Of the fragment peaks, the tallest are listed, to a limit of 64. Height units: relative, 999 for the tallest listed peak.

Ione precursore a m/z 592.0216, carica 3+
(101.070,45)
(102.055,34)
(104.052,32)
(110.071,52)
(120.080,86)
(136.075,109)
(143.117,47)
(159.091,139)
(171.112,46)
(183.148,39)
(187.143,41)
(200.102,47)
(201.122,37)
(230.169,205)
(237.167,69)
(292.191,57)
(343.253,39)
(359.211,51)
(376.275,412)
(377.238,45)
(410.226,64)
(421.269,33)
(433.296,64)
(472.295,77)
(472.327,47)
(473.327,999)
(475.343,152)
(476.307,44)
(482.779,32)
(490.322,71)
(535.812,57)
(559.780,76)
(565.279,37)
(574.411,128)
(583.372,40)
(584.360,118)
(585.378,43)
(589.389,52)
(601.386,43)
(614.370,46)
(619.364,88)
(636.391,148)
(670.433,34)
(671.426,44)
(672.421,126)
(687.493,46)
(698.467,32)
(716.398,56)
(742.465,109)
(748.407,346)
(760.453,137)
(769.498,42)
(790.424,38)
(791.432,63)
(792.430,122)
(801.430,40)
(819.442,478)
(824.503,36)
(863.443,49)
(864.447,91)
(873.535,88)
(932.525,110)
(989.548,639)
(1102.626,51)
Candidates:
#1 [TMT6plex]-ELFEALGIAQPK[TMT6plex] - confident, 99%
Modifications: a TMT 6/10/11-plex tag on the N-terminus and a TMT 6/10/11-plex tag on K12 | Chemical formula: C77[13C]8H138N16[15N]2O22 | Calculated monoisotopic mass: 1773.0442 Da | Precursor mass error: -0.7 ppm | Bonds covered: 11 of 11 | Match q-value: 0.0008 | Protein's organism: Felis catus | Specificity: one end was not made by the enzyme
Fragment matches:
mz,ion
376.275,y1
473.327,y2
237.167,y2++
601.386,y3
672.421,y4
359.211,b1
472.295,b2
619.364,b3
748.407,b4
819.442,b5
932.525,b6
989.548,b7
1102.626,b8
583.372,y3-H2O
584.360,y3-NH3
801.430,b5-H2O
143.117,int(LG-CO)
171.112,int(LG)
200.102,int(AQ)
101.070,imm Q
102.055,imm E
120.080,imm F
230.169,whole tag

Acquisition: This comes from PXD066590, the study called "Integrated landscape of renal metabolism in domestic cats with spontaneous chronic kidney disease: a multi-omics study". Sample origin: Felis catus. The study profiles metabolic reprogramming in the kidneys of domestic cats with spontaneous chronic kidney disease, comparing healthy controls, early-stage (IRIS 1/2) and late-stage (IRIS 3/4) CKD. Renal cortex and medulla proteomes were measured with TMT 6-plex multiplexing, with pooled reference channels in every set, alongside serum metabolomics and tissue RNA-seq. Recorded for this sample: material: kidney cortex. The peptides come from proteins digested with trypsin. Data were collected on Orbitrap Fusion Lumos.